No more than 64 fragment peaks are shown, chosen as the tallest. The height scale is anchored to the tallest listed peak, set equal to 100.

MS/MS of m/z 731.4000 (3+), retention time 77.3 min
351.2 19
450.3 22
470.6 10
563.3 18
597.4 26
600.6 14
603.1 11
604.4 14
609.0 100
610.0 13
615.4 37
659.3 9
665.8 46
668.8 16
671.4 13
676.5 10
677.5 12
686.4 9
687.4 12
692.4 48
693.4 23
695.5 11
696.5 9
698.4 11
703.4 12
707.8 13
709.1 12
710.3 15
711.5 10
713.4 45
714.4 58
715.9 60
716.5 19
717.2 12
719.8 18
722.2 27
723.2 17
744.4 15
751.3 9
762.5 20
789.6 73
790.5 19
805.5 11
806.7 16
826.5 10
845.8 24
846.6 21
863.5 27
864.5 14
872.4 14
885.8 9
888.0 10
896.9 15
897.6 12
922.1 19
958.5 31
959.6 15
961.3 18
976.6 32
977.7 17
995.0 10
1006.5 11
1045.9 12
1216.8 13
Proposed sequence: GTLETLFTLPISNLELVM[Oxidation]GK 99%
Formula: C99H166N22O31S
Error: -1.3 ppm
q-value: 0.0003
Peaks accounted for: [(351.2, "y3"), (450.3, "y4"), (563.3, "y5"), (609.0, "y11++"), (615.4, "b6"), (665.8, "y12++"), (692.4, "y6"), (693.4, "y6 iso1"), (715.9, "y13++"), (744.4, "b7-H2O"), (762.5, "b7"), (789.6, "y14++"), (805.5, "y7"), (863.5, "b8"), (864.5, "b8 iso1"), (958.5, "b9-H2O"), (959.6, "b9-H2O iso1"), (961.3, "y17++"), (976.6, "b9"), (977.7, "b9 iso1"), (995.0, "b18++"), (1006.5, "y9"), (1216.8, "y11")]

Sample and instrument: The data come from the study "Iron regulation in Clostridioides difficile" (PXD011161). Derived from Clostridioides difficile 050-P50-2011. The sample: material: cells (cytoplasmic proteome); genotype: wild type; treatment: high iron; dose: 15 µM iron; time: exponential growth phase; medium: Clostridium difficile minimal medium (CDMM). Peptides were produced with trypsin as the protease. Precursors were fragmented using CID; instrument: LTQ Orbitrap Elite. The fragment scans are low resolution (about ±0.5 m/z).